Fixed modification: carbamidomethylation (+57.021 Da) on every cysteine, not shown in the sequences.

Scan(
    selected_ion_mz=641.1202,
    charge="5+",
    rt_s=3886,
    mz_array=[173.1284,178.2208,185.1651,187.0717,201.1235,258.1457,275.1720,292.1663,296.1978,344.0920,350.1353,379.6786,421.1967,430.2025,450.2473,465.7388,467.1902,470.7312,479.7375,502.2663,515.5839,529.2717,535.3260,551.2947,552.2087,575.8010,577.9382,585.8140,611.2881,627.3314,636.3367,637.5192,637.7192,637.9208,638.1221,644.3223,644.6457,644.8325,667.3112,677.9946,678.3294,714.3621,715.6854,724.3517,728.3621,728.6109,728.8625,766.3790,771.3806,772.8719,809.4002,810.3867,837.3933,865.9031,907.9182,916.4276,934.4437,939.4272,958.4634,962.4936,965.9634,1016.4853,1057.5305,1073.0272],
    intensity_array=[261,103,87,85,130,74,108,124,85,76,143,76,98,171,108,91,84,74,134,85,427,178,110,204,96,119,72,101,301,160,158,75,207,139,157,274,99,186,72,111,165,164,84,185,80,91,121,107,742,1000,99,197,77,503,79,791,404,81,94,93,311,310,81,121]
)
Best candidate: YKAEEHTVVLTVTGEPCHFPFQYHRR
Confidence in the match: 99%
Alternative assignments: none close
Modifications: only the fixed ones
Chemical formula: C145H213N41O40S
Theoretical neutral mass: 3200.5614 Da
Matched intensity: 64%
Stretches of unproven order: Y1-K2, A3-H6, C17-H18, P20-R26
Fragment annotation: 173.13 [int. TV-28], 187.07 [int. GE], 201.12 [int. TV], 258.15 [int. VTG], 292.17 [b2], 379.68 [b6(2+)], 421.20 [b7-18(2+)], 430.20 [b7(2+)], 467.19 [int. AEEH], 470.73 [b8-18(2+)], 479.74 [b8(2+)], 502.27 [y7(2+)], 515.58 [y11(3+)], 529.27 [b9(2+)], 575.80 [y8(2+)], 585.81 [b10(2+)], 611.29 [y14(3+)], 627.33 [b11-18(2+)], 636.34 [b11(2+)], 637.52 [p-18(5+)], 637.72 [p-17(5+)], 637.92 [p-17(5+) isotope], 638.12 [p-17(5+) 2nd isotope], 677.99 [y16(3+)], 678.33 [y16(3+) isotope], 715.69 [y17(3+)], 724.35 [y10(2+)], 772.87 [y11(2+)], 837.39 [y12(2+)], 865.90 [y13(2+)], 907.92 [y14-17(2+)], 916.43 [y14(2+)], 958.46 [b8], 965.96 [y15(2+)], 1016.49 [y16(2+)], 1057.53 [b9], 1073.03 [y17(2+)]

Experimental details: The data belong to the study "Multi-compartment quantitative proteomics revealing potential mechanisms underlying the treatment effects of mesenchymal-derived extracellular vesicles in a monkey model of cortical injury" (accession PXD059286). Source organism: Macaca mulatta. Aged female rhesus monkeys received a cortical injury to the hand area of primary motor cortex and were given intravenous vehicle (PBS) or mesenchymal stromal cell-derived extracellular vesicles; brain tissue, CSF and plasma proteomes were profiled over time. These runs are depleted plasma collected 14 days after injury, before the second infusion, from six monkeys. The sample: material: depleted plasma; health: cortical injury of primary motor cortex; time: 14 days after injury (before second infusion). Proteolytic enzyme: trypsin. MS instrument: Orbitrap Fusion Lumos | fragmentation: HCD.